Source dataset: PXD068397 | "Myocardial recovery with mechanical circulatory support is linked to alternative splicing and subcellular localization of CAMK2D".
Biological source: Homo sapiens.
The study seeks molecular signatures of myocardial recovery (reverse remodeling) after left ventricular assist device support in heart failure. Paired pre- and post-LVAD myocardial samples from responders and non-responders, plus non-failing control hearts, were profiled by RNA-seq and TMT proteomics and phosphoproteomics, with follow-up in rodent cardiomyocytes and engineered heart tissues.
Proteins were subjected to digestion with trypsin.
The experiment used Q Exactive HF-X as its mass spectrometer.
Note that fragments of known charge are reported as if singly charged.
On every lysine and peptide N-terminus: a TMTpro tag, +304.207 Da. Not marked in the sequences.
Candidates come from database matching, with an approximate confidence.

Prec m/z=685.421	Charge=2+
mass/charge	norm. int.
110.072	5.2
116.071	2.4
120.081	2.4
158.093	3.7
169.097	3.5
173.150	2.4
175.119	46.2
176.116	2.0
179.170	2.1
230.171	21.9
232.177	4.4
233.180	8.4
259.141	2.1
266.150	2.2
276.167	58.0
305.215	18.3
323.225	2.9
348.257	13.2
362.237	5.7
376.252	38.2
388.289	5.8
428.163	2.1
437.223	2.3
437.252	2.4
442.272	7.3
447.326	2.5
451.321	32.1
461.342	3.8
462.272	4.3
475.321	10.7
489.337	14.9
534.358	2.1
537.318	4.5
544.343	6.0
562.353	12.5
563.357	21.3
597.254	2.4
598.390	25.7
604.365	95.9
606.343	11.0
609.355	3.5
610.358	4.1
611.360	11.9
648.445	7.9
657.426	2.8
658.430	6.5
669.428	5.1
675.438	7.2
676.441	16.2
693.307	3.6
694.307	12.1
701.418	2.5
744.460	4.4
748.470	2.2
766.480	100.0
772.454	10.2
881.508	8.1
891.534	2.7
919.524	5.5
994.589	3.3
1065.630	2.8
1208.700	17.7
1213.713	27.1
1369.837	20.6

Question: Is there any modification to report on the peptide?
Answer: No modification to report.

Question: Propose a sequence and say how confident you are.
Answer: ALDPAFK, 99%

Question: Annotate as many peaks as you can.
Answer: immonium F = 120.08; int PA = 169.10; intact tag = 305.22; a1 = 348.26; b1 = 376.25; y1 = 451.32; a2 = 461.34; b2 = 489.34; y2 = 598.39; b3 = 604.37; y3 = 669.43; b4 = 701.42; a5 = 744.46; y4-H2O = 748.47; y4 = 766.48; b5 = 772.45; y5 = 881.51; a6 = 891.53; b6 = 919.52; y6 = 994.59; p = 1369.84

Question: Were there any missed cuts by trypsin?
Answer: No.